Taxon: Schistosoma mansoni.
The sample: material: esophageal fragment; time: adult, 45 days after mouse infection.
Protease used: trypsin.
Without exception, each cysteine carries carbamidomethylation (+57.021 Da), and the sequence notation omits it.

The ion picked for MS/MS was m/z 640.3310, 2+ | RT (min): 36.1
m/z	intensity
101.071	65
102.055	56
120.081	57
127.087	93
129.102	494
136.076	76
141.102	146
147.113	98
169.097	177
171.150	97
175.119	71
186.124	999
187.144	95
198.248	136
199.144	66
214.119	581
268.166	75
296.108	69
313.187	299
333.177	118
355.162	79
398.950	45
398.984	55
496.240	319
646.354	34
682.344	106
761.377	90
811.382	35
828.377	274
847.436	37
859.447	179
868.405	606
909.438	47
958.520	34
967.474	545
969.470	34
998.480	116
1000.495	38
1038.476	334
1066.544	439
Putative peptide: NVVVGESVYGEK - very strong, 99%
Mods: none
Chemical formula: C56H90N14O20
Precursor mass error: +1.5 ppm
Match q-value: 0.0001
Taxon: Schistosoma mansoni
Precursor neutral mass: 1278.647 Da
Residues the ladder does not order: N1-V2, S7-V8, G10-E11
Identified fragments: {"imm(E)": 102.06, "y1-H2O+": 129.10, "imm(Y)": 136.08, "y1+": 147.11, "internal VV-CO": 171.15, "a2+": 186.12, "internal VV": 199.14, "b2+": 214.12, "b3+": 313.19, "y3+": 333.18, "y4+": 496.24, "y6+": 682.34, "y7+": 811.38, "y8+": 868.41, "y9+": 967.47, "y10+": 1066.54}